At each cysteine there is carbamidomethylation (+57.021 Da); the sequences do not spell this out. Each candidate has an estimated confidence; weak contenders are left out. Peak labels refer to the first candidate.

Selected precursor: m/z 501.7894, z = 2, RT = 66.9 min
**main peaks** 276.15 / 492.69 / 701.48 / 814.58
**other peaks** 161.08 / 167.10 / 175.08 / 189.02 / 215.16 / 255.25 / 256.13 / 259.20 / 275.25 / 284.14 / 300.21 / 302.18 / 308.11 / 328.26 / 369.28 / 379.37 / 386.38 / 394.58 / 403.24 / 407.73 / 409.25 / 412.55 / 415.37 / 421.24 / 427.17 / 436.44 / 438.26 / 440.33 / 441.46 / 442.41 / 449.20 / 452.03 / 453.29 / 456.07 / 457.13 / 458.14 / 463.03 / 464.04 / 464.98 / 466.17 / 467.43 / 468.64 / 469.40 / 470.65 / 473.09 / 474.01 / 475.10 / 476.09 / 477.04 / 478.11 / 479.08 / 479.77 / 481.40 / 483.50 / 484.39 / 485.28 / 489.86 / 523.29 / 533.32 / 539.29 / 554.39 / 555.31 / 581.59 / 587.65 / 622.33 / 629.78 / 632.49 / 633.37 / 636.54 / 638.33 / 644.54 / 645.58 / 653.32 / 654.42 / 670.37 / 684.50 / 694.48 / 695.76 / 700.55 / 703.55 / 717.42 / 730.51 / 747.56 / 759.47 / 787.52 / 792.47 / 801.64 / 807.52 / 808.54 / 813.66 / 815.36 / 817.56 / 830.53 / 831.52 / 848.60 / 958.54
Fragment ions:
- 256.13: y2
- 440.33: y4
- 554.39: y5
- 701.48: y6
- 814.58: y7
- 407.73: y7(2+)
- 189.02: b2
- 302.18: b3
- 449.20: b4
- 747.56: b7
- 284.14: b3-H2O
- 730.51: b7-NH3
- 831.52: b8-NH3
- 421.24: a4
- 492.69: prec-H2O(2+)
- 555.31: y5 13C
Top hit: STLFNAITK[Label:13C(6)15N(2)]
Estimated probability: 99%
Monoisotopic mass: 1001.5637 Da | Precursor error: +0.5 ppm | Share of listed intensity explained: 51% | Bond coverage: 5 of 8 | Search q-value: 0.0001 | Protein: Ribosome-binding ATPase YchF (ychF, A0A0H3K6X1) | Protein positions: 16-24 | Species: Staphylococcus aureus | Observed mass: 1001.564 Da | Order not shown by the fragments: S1-T2, A6-I7, T8-K9

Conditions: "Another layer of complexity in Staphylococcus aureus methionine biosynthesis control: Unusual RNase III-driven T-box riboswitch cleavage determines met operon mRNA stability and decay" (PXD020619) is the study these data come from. Sample species: Staphylococcus aureus subsp. aureus str. Newman. Proteins were cut into peptides with trypsin. Which fragmentation method? CID. Fragment m/z values are accurate only to about 0.5.